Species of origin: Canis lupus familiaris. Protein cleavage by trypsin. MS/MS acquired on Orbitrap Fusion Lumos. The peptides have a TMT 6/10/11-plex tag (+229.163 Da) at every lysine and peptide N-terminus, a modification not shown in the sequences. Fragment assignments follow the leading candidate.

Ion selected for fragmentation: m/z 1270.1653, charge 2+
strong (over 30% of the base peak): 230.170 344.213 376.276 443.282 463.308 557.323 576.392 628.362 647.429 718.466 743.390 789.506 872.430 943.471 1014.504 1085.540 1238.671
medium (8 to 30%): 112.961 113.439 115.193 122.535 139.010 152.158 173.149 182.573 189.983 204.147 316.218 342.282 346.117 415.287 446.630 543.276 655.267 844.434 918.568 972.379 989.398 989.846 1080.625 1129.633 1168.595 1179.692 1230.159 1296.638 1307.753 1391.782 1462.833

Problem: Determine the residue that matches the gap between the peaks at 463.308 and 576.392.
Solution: A difference of 113.084 is observed; it matches leucine or isoleucine (L/I), residue mass 113.084.

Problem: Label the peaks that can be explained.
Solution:
376.276: y1
463.308: y2
576.392: y3
647.429: y4
718.466: y5
789.506: y6
1080.625: y8
1179.692: y9
1307.753: y11
344.213: b1
443.282: b2
557.323: b3
628.362: b4
743.390: b5
872.430: b6
943.471: b7
1014.504: b8
1085.540: b9
1296.638: b12-CH4SO
316.218: a1
415.287: a2
844.434: a6
230.170: cleaved tag

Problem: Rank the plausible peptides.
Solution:
1. NVNADEAAAM[Oxidation]GAVYQAAALSK (99%)

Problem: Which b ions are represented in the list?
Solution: b1, b2, b3, b4, b5, b6, b7, b8 and b9.

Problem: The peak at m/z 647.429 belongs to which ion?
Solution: The annotation at m/z 647.429 is y4, which stands for the last 4 residues (ALSK), charge 1+.

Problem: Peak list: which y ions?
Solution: y1, y2, y3, y4, y5, y6, y8, y9 and y11.